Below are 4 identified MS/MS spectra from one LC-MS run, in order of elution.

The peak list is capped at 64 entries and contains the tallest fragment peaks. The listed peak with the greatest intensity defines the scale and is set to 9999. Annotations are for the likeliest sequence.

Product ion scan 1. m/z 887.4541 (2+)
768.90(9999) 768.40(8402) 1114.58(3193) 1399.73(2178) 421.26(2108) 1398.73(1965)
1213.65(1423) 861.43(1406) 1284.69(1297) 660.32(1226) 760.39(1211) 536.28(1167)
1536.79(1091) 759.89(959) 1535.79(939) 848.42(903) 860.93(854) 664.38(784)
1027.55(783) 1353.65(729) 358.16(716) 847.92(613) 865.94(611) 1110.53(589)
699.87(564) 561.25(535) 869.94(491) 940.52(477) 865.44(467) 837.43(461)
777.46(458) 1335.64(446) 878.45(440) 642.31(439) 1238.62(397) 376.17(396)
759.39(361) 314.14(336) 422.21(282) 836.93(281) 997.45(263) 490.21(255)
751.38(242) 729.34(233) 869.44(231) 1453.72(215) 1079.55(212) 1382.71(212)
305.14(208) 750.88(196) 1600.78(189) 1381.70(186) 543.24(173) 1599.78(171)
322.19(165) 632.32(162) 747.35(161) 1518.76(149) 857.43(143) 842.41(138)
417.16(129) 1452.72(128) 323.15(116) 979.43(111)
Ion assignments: 322.19 -> y2; 323.15 -> HNA internal; 358.16 -> b3-H2O; 376.17 -> b3; 421.26 -> y3; 422.21 -> HNAV internal; 490.21 -> b4; 536.28 -> y4; 543.24 -> b5-H2O; 561.25 -> b5; 632.32 -> a6; 642.31 -> b6-H2O; 660.32 -> b6; 664.38 -> y5; 699.87 -> y12++; 729.34 -> b7-H2O; 747.35 -> b7; 759.39 -> y13-H2O++; 759.89 -> y13-NH3++; 760.39 -> y13-NH3++ isotope; 768.40 -> y13++; 768.90 -> y13++ isotope; 777.46 -> y6; 836.93 -> y14++; 837.43 -> y14++ isotope; 878.45 -> prec-H2O++; 940.52 -> y7; 979.43 -> b9-H2O; 997.45 -> b9; 1027.55 -> y8; 1110.53 -> b10; 1114.58 -> y9; 1213.65 -> y10; 1238.62 -> b11; 1284.69 -> y11; 1335.64 -> b12-H2O; 1353.65 -> b12; 1381.70 -> y12-NH3; 1382.71 -> y12-NH3 isotope; 1398.73 -> y12; 1399.73 -> y12 isotope; 1452.72 -> b13; 1453.72 -> b13 isotope; 1518.76 -> y13-NH3; 1535.79 -> y13; 1536.79 -> y13 isotope; 1599.78 -> b14; 1600.78 -> b14 isotope
Top hit: THHNAVSSYIKDVFR
Posterior probability: 99%
Also possible: -
Formula: C79H120N24O23 | Monoisotopic mass: 1772.8958 Da | Precursor error: -1.2 ppm

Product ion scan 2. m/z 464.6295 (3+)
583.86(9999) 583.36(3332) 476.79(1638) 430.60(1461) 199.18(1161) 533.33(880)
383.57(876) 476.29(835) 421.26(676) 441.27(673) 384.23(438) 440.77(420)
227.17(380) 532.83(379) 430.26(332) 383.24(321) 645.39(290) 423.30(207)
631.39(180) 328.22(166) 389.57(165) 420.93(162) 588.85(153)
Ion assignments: 199.18 -> a2; 227.17 -> b2; 328.22 -> b3; 384.23 -> y7++; 423.30 -> b4-H2O; 440.77 -> y8++; 476.29 -> y9++; 532.83 -> y10++; 583.36 -> y11++
Top hit: LITLAIPVNKPGR
Posterior probability: 90%
Also possible: -
Formula: C64H114N18O16 | Monoisotopic mass: 1390.8660 Da | Precursor error: +0.5 ppm

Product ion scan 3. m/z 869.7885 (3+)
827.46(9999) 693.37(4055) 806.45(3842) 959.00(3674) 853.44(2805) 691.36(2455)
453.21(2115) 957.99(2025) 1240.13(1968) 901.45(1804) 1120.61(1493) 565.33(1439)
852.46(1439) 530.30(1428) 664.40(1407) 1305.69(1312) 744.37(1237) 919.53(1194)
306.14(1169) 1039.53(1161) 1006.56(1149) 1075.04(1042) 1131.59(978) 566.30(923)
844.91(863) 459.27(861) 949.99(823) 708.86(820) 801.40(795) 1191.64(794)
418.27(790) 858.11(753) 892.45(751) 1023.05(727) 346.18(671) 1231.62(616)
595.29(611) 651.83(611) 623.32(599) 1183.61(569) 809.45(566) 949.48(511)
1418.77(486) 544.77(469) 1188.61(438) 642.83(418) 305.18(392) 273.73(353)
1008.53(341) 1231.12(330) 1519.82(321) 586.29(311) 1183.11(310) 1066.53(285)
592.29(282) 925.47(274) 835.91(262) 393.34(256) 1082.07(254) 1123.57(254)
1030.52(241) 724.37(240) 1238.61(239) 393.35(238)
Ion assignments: 346.18 -> y3; 459.27 -> y4; 530.30 -> y5; 544.77 -> b9++; 586.29 -> b10-H2O++; 592.29 -> b5; 595.29 -> b10++; 642.83 -> b11-H2O++; 651.83 -> b11++; 691.36 -> b6; 693.37 -> y6; 708.86 -> b12++; 744.37 -> b13++; 801.40 -> b14++; 806.45 -> y7; 835.91 -> b15-H2O++; 844.91 -> b15++; 892.45 -> b16-H2O++; 901.45 -> b16++; 919.53 -> y8; 925.47 -> b8; 949.48 -> b17-NH3++; 949.99 -> y17-H2O++; 957.99 -> b17++; 959.00 -> y17++; 1006.56 -> y9; 1008.53 -> y18++; 1030.52 -> b18-H2O++; 1039.53 -> b18++; 1066.53 -> b19-NH3++; 1075.04 -> b19++; 1082.07 -> y19++; 1120.61 -> y10; 1131.59 -> b20++; 1183.11 -> y21++; 1183.61 -> y21++ isotope; 1188.61 -> b21++; 1191.64 -> y11; 1231.12 -> y22-H2O++; 1231.62 -> y22-NH3++; 1240.13 -> y22++; 1305.69 -> y12; 1418.77 -> y13; 1519.82 -> y14
Top hit: KNAMFVPHYTLNANSIIYALNGR
Posterior probability: 99%
Also possible: -
Formula: C118H183N33O32S | Monoisotopic mass: 2606.3428 Da | Precursor error: +0.3 ppm

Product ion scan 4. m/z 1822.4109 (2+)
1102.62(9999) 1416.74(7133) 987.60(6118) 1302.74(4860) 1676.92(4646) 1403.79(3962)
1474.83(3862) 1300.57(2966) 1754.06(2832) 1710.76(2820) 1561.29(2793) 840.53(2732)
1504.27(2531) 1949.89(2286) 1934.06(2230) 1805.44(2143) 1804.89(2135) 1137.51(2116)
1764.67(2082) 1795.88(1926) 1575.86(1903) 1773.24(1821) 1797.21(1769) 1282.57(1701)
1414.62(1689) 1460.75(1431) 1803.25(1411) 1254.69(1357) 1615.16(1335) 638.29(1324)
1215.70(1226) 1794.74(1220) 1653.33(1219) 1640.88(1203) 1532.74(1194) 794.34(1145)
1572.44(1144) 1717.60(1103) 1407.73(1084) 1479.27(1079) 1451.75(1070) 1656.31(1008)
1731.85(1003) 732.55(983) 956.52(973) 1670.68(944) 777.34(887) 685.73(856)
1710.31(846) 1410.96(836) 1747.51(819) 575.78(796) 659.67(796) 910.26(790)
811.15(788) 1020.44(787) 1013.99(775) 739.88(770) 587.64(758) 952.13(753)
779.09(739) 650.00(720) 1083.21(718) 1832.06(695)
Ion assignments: 638.29 -> b6; 794.34 -> b8-H2O; 840.53 -> y7; 987.60 -> y8; 1102.62 -> y9; 1137.51 -> b11; 1215.70 -> y10; 1282.57 -> b12-H2O; 1300.57 -> b12; 1302.74 -> y11; 1403.79 -> y12; 1407.73 -> y26-H2O++; 1414.62 -> b13; 1416.74 -> y26++; 1451.75 -> y27-NH3++; 1474.83 -> y13; 1575.86 -> y14; 1653.33 -> y31++; 1676.92 -> y15; 1710.76 -> b16; 1934.06 -> y18; 1949.89 -> b19-H2O
Top hit: [Gln->pyro-Glu]-QNIGQNSSPDIYNPQAGSITTATSLDFPALWLLK
Posterior probability: 90%
Also possible: -
Formula: C164H251N41O53 | Monoisotopic mass: 3642.8206 Da | Precursor error: -3.7 ppm

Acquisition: Digestion was done with trypsin. Instrument = LTQ Orbitrap; fragmentation = CID.